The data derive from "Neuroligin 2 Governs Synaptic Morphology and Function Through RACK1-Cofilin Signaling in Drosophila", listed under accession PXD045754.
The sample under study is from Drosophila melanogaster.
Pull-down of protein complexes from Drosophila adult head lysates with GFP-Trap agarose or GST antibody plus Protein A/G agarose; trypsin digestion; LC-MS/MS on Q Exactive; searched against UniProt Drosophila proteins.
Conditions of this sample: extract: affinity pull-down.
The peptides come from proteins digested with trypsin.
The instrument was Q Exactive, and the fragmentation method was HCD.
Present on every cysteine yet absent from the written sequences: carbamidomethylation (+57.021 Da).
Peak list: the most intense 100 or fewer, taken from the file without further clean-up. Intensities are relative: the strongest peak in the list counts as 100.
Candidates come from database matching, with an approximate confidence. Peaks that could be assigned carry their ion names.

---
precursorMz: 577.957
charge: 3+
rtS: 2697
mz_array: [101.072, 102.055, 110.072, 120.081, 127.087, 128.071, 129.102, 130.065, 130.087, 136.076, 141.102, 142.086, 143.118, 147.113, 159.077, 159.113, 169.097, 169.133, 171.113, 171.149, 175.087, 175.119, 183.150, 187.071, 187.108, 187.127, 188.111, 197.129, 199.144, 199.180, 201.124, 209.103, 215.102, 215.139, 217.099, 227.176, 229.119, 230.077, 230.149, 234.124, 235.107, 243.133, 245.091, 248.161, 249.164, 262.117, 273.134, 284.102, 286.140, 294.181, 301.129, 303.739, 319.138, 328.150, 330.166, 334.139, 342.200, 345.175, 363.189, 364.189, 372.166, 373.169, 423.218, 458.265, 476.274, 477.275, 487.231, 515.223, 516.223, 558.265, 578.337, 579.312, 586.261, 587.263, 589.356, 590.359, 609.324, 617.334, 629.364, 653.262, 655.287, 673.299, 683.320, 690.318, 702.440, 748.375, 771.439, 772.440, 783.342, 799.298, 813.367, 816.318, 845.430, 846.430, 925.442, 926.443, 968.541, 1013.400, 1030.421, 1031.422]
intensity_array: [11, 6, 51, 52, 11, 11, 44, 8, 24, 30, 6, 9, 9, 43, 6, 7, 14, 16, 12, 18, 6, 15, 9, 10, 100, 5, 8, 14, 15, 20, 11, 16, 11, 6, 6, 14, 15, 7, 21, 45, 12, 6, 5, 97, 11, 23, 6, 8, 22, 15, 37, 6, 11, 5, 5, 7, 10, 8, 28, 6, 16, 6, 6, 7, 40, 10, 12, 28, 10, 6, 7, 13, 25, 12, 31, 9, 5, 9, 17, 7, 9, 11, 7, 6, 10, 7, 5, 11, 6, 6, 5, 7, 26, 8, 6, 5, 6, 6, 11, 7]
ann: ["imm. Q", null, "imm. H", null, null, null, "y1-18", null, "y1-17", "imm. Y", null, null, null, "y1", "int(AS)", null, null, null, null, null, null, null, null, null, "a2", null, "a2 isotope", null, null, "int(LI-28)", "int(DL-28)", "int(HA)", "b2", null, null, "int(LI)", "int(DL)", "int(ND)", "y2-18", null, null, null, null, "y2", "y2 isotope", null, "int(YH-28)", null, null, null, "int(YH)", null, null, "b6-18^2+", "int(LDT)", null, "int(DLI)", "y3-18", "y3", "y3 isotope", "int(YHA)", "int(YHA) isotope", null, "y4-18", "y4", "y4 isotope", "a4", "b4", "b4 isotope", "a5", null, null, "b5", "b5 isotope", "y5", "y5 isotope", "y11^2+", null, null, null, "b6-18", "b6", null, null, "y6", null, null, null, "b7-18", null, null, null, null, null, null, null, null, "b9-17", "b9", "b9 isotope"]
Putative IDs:
1) DVYHASQNDLILDTK	99%
Calculated mass: 1730.8475 Da; Share of listed intensity explained: 61%; Bond coverage: 10 of 14; Protein match: Stretchin-Mlck, isoform R (Strn-Mlck, A1ZA73); Protein's organism: Drosophila melanogaster; Observed mass: 1730.849 Da; Order not shown by the fragments: D1-V2, Y3-H4, Q7-D9